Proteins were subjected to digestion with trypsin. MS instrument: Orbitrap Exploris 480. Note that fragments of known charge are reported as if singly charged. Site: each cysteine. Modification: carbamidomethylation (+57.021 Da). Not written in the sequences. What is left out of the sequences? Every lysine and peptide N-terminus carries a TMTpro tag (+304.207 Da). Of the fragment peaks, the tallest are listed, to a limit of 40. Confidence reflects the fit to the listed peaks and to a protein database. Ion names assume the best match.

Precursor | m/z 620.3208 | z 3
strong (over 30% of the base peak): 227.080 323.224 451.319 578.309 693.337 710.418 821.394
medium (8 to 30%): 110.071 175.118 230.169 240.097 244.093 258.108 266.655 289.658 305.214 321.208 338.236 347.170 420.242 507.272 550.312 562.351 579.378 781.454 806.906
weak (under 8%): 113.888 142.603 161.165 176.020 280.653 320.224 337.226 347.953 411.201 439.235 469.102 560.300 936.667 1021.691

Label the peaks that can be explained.
240.097 is internal QE-H2O, 244.093 is internal DQ, 258.108 is internal QE, 305.214 is whole tag, 420.242 is b1+, 451.319 is y1+, 507.272 is b2+, 550.312 is a3+, 560.300 is b3-H2O+, 562.351 is y2-NH3+, 578.309 is b3+, 579.378 is y2+, 693.337 is b4+, 710.418 is y3+, 781.454 is y4+, 821.394 is b5+

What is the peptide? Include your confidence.
1. DSADQQEAMQK: 99%

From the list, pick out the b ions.
b1, b2, b3, b4 and b5.

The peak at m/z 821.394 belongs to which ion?
Identity of m/z 821.394: b5+ - the first 5 residues (DSADQ), charge 1+.

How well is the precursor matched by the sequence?
The deviation from the calculated m/z of 620.3202 is +1.0 ppm.